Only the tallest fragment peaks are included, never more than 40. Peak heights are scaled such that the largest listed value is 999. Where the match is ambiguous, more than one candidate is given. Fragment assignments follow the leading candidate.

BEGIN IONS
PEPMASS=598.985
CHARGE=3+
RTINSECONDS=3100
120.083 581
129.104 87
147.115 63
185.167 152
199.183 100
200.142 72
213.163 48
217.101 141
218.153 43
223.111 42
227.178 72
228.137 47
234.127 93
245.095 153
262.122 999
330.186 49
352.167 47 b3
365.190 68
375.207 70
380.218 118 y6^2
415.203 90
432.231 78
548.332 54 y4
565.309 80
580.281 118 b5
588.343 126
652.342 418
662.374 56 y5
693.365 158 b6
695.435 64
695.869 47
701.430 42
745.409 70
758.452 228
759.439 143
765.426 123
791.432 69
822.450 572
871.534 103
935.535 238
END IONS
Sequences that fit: {"VDHLDIIDDPNIM[+15.9949]IR": "90%"}
PTMs: oxidation on M13; Elemental formula: C77H127N21O26S; Calculated monoisotopic mass: 1793.8982 Da; Intensity explained: 9%; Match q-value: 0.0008; Protein: acylphosphatase (RAK27_06555, A0AAW9JSR4); Protein positions: 70-84; Order taken from the database: V1-H3, L4-D5, I7-D9, I12-R15
Likely co-fragmented peptide: FNIGISSLM[+15.9949]AK (2+), giving y1 147.115, y2 218.153, b2 262.122, y3 365.190, b3 375.207, b4 432.231, y5 565.309, y6 652.342, y7 765.426, y8 822.450, y9 935.535

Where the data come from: Conditions of this sample: material: bacterial cells; medium: meat simulation medium; time: exponential growth phase. Protease used: trypsin. MS2 spectra: HCD, acquired on Q Exactive HF-X.